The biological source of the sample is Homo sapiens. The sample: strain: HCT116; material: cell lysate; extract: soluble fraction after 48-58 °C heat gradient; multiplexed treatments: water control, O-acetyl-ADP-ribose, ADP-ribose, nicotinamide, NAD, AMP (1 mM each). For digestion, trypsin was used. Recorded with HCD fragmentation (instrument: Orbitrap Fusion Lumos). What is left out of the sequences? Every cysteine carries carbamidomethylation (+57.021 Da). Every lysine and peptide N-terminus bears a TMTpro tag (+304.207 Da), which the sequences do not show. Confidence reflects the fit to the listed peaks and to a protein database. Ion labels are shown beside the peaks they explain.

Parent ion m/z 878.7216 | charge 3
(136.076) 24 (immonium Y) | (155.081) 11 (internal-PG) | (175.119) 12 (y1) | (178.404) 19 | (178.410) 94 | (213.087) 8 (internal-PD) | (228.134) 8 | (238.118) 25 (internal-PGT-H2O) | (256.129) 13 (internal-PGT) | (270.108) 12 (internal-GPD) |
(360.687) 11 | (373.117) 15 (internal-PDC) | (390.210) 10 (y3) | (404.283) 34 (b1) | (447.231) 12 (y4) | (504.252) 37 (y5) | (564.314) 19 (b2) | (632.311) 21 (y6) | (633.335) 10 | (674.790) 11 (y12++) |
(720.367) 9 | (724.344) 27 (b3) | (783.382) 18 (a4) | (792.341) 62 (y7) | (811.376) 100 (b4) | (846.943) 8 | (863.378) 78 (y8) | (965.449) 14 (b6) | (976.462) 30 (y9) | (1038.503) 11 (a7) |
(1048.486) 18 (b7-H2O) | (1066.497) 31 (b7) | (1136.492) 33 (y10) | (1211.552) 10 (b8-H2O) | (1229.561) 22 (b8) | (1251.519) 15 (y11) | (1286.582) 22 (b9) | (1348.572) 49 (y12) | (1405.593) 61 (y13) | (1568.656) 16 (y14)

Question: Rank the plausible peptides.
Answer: VCCSPGTYGPDCLACQGGSQR
How sure: almost certain
Lower-ranked matches: nothing close

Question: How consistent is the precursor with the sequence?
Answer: The error is +0.5 ppm, given a calculated m/z of 878.7211.

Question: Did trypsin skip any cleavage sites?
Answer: Zero missed sites.

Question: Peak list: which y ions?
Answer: y1, y3, y4, y5, y6, y7, y8, y9, y10, y11, y12, y13 and y14.